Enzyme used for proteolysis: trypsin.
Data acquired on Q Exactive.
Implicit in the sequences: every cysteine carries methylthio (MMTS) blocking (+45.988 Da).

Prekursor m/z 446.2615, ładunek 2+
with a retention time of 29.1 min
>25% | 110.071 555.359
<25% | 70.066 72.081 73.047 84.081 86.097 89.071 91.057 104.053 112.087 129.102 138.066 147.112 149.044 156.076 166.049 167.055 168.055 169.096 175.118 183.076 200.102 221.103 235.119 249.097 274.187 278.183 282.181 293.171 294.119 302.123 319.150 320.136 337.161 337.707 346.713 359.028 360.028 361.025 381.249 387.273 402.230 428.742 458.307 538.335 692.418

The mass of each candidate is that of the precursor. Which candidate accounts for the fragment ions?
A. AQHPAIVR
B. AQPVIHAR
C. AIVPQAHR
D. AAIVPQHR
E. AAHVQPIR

Select A (AQHPAIVR). Looking at matched b and y ions, we get 10 for A, 4 for B, 2 for C, 1 for D and 1 for E.

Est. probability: 0.99
Annotation: [(70.066, "imm(P)"), (72.081, "imm(V)"), (86.097, "imm(L/I)"), (110.071, "imm(H)"), (112.087, "imm(R-NH3)"), (169.096, "internal-PA"), (175.118, "y1"), (183.076, "b2-NH3"), (200.102, "b2"), (235.119, "internal-HP"), (274.187, "y2"), (278.183, "y5++"), (282.181, "internal-PAI"), (319.150, "b3-H2O"), (320.136, "b3-NH3"), (337.161, "b3"), (346.713, "y6++"), (381.249, "internal-PAIV"), (387.273, "y3"), (402.230, "y7-NH3++"), (458.307, "y4"), (538.335, "y5-NH3"), (555.359, "y5"), (692.418, "y6")]